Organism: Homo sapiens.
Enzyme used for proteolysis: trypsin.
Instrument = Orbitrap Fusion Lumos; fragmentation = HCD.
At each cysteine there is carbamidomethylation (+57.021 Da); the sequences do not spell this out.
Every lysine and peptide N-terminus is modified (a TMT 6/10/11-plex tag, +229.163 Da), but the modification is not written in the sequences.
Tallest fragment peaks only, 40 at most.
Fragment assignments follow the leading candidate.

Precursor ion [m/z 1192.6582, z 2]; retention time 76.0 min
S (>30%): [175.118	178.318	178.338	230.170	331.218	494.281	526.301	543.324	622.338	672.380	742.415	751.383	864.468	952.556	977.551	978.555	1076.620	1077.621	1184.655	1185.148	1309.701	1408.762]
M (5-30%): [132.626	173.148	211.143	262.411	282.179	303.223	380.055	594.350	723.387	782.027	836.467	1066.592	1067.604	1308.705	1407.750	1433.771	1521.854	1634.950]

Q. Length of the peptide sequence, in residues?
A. 19 amino acid residues.

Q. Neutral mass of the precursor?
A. The m/z less the proton mass (1.00728), all multiplied by 2, is 2383.302 Da.

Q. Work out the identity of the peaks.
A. 175.118: y1 | 211.143: internal PI | 230.170: tag ion | 282.179: internal PIA | 303.223: a1 | 331.218: b1 | 494.281: b2 | 526.301: y5-NH3 | 543.324: y5 | 594.350: a3 | 622.338: b3 | 723.387: a4 | 742.415: y7 | 751.383: b4 | 836.467: a5 | 864.468: b5 | 952.556: y9 | 977.551: b6 | 1066.592: y10 | 1067.604: y10 isotope | 1076.620: b7 | 1077.621: b7 isotope | 1308.705: y12 | 1407.750: y13 | 1408.762: y13 isotope

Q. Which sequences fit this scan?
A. TYQELLVNQNPIAQPLASR
Match confidence: 0.99

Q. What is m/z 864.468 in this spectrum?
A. m/z 864.468 is assigned as b5, that is, the first 5 residues (TYQEL), charge 1+.

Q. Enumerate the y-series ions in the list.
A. y1, y5, y7, y9, y10, y12 and y13.

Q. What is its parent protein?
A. H/ACA ribonucleoprotein complex subunit 2 (NHP2, Q9NX24), residues 23 to 41.

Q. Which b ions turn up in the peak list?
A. b1, b2, b3, b4, b5, b6 and b7.